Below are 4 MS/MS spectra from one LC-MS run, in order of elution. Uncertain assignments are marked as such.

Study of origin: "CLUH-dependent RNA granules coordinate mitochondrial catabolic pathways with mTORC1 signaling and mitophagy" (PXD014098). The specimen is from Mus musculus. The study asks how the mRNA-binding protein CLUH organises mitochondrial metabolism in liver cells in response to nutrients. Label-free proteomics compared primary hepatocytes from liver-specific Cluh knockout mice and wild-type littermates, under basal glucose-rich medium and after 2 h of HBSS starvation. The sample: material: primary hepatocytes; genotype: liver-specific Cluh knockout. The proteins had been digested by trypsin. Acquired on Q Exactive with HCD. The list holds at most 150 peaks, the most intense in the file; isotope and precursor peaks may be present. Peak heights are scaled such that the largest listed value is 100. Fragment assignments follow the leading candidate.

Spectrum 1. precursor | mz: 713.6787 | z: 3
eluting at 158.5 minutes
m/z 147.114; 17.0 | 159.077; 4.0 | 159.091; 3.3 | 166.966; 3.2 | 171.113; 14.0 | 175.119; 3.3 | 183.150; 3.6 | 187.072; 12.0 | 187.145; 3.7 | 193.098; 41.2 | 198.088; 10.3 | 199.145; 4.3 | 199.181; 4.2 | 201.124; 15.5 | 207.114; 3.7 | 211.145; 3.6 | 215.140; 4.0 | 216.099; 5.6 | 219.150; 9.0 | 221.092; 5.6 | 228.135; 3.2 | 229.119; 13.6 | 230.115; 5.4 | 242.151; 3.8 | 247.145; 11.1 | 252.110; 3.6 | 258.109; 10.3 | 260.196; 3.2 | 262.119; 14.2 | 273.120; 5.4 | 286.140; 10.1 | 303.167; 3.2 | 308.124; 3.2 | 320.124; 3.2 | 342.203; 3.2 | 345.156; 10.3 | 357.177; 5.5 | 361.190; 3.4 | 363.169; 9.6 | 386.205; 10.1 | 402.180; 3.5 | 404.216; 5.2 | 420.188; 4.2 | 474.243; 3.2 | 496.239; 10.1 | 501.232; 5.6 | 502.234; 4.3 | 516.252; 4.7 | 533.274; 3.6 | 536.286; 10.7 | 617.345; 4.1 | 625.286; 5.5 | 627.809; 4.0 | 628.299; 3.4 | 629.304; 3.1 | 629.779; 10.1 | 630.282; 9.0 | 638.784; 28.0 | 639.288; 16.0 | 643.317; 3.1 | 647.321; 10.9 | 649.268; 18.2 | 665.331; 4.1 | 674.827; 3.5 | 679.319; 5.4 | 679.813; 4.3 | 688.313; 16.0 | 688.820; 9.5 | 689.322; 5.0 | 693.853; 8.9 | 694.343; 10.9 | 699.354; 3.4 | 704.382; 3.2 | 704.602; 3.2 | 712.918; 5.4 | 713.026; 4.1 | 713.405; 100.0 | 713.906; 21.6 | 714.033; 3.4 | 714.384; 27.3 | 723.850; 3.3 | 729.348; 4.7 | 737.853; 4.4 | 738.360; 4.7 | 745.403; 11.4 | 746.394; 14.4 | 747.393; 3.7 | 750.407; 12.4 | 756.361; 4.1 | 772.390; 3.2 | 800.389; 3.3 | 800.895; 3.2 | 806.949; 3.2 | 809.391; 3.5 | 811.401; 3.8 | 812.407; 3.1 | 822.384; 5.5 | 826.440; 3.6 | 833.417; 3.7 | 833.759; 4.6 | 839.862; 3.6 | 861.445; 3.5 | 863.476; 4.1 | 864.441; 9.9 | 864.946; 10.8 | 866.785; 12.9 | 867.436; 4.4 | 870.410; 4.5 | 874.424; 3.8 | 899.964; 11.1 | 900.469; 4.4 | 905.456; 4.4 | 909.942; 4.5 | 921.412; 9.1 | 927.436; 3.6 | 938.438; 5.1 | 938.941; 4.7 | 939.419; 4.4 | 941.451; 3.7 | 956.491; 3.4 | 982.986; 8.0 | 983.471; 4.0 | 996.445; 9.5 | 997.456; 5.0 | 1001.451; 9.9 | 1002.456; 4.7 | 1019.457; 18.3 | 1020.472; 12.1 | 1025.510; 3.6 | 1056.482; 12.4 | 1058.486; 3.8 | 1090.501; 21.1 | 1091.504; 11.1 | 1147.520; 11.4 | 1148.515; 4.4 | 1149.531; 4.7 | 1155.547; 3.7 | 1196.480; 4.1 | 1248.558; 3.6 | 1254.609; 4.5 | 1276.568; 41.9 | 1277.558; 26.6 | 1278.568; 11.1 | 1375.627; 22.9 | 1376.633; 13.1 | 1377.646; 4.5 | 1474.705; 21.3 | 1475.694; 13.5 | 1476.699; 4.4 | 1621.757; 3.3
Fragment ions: y4 = 303.17, y5 +T = 404.22, y7 +FN = 665.33, y9 +VV = 863.48, b2 +GY = 221.09, b3 +S = 308.12, b6 +FGH = 649.27, b10 = 1019.46, b11 +A = 1090.50, b12 +G = 1147.52, b13 +E = 1276.57, b13^2 = 638.78, b14 +V = 1375.63, b14^2 = 688.31, b15 +V = 1474.71, b15^2 = 737.85, b16 +F = 1621.76, b16^2 = 811.40, y3-H2O = 228.14, y5-H2O = 386.21, y6-NH3 = 501.23, y7-H2O = 647.32, y8-H2O = 746.39, b10-H2O = 1001.45, b13-H2O^2 = 629.78, b14-H2O^2 = 679.32, b18-H2O^2 = 909.94, b19-H2O^2 = 938.44, a2 = 193.10, int(TG) = 159.08, int(VA) = 171.11, int(GE) = 187.07, int(NT-H2O) = 198.09, int(VV) = 199.15, int(EV-CO) = 201.12, int(NT) = 216.10, int(VF-CO) = 219.15, int(EV) = 229.12, int(VF) = 247.15, int(AGE) = 258.11, int(FN) = 262.12, int(NTG) = 273.12, int(GEV) = 286.14, int(FNT-H2O) = 345.16, int(VAGE) = 357.18, int(VFN) = 361.19, int(FNT) = 363.17, int(FNTG) = 420.19, b13-H2O^2+i = 630.28, b13^2+i = 639.29, b14^2+i = 688.82, b14^2+2i = 689.32, b15^2+i = 738.36, y8-H2O+i = 747.39, b19-H2O^2+i = 938.94, b10-H2O+i = 1002.46, b11+i = 1091.50, b12+i = 1148.52, b14+i = 1376.63, b14+2i = 1377.65
Match: GYSFGHPSSVAGEVVFNTGLGG
Assignment confidence: probable, 90%
Formula: C96H139N25O31 | Calculated monoisotopic mass: 2138.0069 Da | Error: +3.5 ppm | Share of listed intensity explained: 49% | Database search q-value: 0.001 | Protein: Carbamoyl-phosphate synthase [ammonia], mitochondrial (Cps1, Q8C196) | Position in protein: 58-79 | Measured neutral mass: 2138.014 Da | Cleavage: one end was not made by the enzyme | Order not fixed by the main ion series: G1-Y2, F4-H6, P7-V10, G19-G22

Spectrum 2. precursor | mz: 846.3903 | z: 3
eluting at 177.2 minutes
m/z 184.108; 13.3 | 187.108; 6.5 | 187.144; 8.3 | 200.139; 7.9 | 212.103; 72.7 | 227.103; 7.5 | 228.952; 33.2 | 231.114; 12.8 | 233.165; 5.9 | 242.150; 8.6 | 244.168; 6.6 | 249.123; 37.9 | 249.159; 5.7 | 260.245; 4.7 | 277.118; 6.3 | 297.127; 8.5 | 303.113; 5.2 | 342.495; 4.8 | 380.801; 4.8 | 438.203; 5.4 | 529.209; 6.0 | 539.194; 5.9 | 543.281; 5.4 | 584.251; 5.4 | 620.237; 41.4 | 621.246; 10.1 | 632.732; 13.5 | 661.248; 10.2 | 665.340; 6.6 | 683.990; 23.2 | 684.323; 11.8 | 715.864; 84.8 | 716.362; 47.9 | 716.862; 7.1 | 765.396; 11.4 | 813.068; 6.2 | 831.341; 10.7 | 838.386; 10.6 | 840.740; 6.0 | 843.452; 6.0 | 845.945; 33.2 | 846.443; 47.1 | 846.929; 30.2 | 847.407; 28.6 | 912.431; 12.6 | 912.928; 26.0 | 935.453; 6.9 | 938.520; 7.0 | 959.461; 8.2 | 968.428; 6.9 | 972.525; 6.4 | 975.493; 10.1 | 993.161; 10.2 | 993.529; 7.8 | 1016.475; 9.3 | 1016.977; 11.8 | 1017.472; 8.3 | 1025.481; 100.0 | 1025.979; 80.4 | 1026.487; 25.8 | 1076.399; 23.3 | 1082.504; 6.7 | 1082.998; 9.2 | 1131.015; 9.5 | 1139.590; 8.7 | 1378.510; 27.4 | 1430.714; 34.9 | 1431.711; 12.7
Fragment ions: y7 = 765.40, y10 +FLN = 1139.59, y13 +PGH = 1430.71, y13^2 = 715.86, y16^2 +MFD = 912.43, y18^2 +PE = 1025.48, y19^2 +N = 1082.50, y20^2 +P = 1131.02, b2 +EF = 277.12, y9-NH3 = 975.49, y17-NH3^2 = 968.43, y18-H2O^2 = 1016.48, a2 = 249.12, int(PN-CO) = 184.11, int(PN) = 212.10, int(PE) = 227.10, int(PNPE) = 438.20, int(PEMFD) = 620.24, int(PEMFD)+i = 621.25, y13^2+i = 716.36, y13^2+2i = 716.86, y16^2+i = 912.93, y18-H2O^2+i = 1016.98, y18-H2O^2+2i = 1017.47, y18^2+i = 1025.98, y18^2+2i = 1026.49, y19^2+i = 1083.00, y13+i = 1431.71
Match: EFPNPEMFDPGHFLNGN[Deamidated]GNFKK
Assignment confidence: likely, 65%
Close rivals: EFPNPEMFDPGHFLNGNGN[Deamidated]FKK (unlikely, 10%); none of these (unlikely, 25%)
Measured neutral mass: 2536.149 Da

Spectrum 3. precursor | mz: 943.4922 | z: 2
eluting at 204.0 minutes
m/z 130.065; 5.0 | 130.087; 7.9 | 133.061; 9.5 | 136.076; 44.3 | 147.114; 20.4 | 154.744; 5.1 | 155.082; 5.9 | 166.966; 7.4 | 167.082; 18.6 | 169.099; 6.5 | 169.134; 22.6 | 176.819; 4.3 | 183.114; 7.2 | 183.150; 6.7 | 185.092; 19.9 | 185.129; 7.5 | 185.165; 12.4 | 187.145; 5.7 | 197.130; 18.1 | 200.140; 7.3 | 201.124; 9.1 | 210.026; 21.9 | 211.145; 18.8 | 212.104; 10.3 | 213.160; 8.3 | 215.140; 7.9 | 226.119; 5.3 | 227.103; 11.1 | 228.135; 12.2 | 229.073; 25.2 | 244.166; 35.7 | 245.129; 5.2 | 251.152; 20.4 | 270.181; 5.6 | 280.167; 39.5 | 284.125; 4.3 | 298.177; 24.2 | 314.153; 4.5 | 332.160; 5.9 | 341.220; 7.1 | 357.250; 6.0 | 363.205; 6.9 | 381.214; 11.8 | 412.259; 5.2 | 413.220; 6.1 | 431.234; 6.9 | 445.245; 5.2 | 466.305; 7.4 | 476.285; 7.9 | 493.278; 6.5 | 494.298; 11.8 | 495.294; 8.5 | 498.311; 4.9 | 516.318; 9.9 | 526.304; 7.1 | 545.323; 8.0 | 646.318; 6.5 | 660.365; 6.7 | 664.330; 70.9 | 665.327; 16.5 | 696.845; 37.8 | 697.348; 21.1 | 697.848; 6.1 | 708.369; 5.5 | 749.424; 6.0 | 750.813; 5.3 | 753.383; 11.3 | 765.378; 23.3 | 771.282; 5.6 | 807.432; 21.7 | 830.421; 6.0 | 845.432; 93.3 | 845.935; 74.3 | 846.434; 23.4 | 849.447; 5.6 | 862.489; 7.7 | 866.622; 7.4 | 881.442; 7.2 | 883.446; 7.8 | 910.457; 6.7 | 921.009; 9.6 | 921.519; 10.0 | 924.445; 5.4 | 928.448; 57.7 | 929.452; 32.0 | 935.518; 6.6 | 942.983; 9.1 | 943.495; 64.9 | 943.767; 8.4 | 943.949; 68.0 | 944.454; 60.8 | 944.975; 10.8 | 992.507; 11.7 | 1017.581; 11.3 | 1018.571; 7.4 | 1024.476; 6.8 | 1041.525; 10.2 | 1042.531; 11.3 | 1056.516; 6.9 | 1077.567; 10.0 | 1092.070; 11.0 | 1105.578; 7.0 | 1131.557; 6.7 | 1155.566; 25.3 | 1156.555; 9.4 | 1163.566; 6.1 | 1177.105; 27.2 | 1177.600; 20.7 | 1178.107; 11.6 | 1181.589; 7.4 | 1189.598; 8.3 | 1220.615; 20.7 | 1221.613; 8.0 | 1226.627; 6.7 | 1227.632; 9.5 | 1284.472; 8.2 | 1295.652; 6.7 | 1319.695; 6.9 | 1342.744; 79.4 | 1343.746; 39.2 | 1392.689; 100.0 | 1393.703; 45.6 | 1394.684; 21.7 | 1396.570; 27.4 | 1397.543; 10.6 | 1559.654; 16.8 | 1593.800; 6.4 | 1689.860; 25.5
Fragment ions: y1 +K = 147.11, y7 = 749.42, y9 +SV = 935.52, y11 +MD = 1181.59, y12 +N = 1295.65, y13 +P = 1392.69, y13^2 = 696.85, y14^2 +L = 753.38, y16 +PS = 1689.86, y16^2 = 845.43, b2 +PV = 197.13, b4 +PS = 381.21, b5 +L = 494.30, y1-NH3 = 130.09, y2-H2O = 200.14, y2-NH3 = 201.12, y11-H2O = 1163.57, b4-H2O = 363.21, b5-H2O = 476.29, a2 = 169.13, a5 = 466.31, prec^2 = 943.50, int(PSL-H2O) = 280.17, int(PSL) = 298.18, y13^2+i = 697.35, y13^2+2i = 697.85, y16^2+i = 845.94, y16^2+2i = 846.43, y13+i = 1393.70
Match: PVPSLPNMDSVFAEAIAK
Assignment confidence: probable, 90%
Formula: C85H136N20O26S | Calculated monoisotopic mass: 1884.9655 Da | Error: +2.3 ppm | Share of listed intensity explained: 34% | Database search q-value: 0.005 | Protein: Peroxisomal bifunctional enzyme (Ehhadh, Q9DBM2) | Position in protein: 200-217 | Measured neutral mass: 1884.970 Da | Order not fixed by the main ion series: P1-V2, P3-S4, M8-D9, S10-V11, F12-A17

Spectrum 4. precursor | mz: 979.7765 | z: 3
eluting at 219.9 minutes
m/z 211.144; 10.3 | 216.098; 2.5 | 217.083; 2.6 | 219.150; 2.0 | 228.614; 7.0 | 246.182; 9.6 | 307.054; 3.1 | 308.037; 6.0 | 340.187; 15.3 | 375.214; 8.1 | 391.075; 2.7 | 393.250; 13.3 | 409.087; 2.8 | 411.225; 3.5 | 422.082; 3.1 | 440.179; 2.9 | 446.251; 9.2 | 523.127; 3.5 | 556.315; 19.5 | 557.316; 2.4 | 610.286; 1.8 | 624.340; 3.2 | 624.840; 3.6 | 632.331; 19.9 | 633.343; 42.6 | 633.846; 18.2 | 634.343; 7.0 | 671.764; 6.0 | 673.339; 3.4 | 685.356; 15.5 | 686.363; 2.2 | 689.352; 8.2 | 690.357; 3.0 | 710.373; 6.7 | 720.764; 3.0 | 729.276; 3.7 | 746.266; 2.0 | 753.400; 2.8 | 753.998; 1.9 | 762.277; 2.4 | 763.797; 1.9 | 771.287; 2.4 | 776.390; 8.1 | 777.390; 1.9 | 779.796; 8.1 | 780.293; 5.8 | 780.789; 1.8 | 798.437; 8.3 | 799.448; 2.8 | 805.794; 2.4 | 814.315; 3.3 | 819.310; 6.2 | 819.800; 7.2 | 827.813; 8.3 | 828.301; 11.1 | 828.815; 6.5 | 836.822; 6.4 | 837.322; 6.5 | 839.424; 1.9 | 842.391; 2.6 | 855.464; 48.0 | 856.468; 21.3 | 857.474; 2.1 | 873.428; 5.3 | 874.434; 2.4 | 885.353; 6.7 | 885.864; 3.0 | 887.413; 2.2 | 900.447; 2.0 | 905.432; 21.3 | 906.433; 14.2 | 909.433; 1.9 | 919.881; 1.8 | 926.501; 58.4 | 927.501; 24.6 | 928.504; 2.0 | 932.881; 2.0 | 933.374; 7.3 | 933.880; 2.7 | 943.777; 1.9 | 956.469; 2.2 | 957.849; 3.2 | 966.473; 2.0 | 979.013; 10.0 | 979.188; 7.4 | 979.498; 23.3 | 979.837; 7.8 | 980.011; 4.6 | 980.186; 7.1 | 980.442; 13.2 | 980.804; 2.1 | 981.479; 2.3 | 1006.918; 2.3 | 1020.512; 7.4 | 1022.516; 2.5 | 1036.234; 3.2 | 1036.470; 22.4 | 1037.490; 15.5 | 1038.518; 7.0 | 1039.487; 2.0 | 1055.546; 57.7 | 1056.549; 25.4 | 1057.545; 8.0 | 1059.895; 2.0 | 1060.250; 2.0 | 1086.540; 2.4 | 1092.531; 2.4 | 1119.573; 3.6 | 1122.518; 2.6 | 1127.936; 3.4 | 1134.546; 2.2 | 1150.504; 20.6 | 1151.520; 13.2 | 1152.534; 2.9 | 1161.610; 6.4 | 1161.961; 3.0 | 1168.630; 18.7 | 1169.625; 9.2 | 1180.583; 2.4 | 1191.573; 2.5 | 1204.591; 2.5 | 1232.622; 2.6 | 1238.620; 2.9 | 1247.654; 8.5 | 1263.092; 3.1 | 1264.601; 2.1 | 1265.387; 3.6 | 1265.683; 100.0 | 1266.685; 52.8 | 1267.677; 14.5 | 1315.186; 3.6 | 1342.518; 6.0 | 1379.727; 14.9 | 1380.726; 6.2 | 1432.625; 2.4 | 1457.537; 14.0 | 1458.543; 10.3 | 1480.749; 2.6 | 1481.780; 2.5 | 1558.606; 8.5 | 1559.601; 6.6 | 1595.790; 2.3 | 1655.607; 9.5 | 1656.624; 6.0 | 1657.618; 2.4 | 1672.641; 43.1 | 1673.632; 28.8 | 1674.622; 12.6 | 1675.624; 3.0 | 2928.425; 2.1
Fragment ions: y2 +VK = 246.18, y3 +F = 393.25, y4 +Y = 556.32, y5 +E = 685.36, y6 +L = 798.44, y7 +G = 855.46, y8 +A = 926.50, y9 +E = 1055.55, y10 +L = 1168.63, y11 +P = 1265.68, y11^2 = 633.34, y12 +N = 1379.73, y13 +T = 1480.75, y14 +D = 1595.79, b3 +AFR = 375.21, b4 +A = 446.25, b5 +W = 632.33, b6 +G = 689.35, b7 +S = 776.39, b8 +E = 905.43, b11 +M[Dioxidation]NC[Carbamidomethyl] = 1342.52, b11^2 = 671.76, b12 +D = 1457.54, b12^2 = 729.28, b13 +T = 1558.61, b13^2 = 779.80, b14 +N = 1672.64, b14^2 = 836.82, b15^2 +P = 885.35, y9-NH3 = 1038.52, y11-H2O = 1247.65, y11-H2O^2 = 624.34, y11-NH3^2 = 624.84, b8-H2O = 887.41, b12-NH3^2 = 720.76, b13-NH3^2 = 771.29, b14-NH3 = 1655.61, b14-H2O^2 = 827.81, b14-NH3^2 = 828.30, b16-H2O^2 = 932.88, b16-NH3^2 = 933.37, int(PL) = 211.14, int(TN) = 216.10, int(SE) = 217.08, int(PLE) = 340.19, int(PLEA) = 411.23, int(EYF) = 440.18, y4+i = 557.32, y11^2+i = 633.85, y11^2+2i = 634.34, y5+i = 686.36, b6+i = 690.36, b7+i = 777.39, b13^2+i = 780.29, b13^2+2i = 780.79, b14^2+i = 837.32, y7+i = 856.47, y7+2i = 857.47, b8+i = 906.43, y8+i = 927.50, y8+2i = 928.50, b16-NH3^2+i = 933.88, y9+i = 1056.55, y9+2i = 1057.55, y10+i = 1169.63, y11+i = 1266.69, y11+2i = 1267.68, y12+i = 1380.73, b12+i = 1458.54, b13+i = 1559.60, b14-NH3+i = 1656.62, b14-NH3+2i = 1657.62, b14+i = 1673.63, b14+2i = 1674.62, b14+3i = 1675.62
Match: AFRAWGSEM[Dioxidation]NC[Carbamidomethyl]DTNPLEAGLEYFVK
Assignment confidence: possible, 45%
Close rivals: none of these (possible, 55%)
Measured neutral mass: 2936.308 Da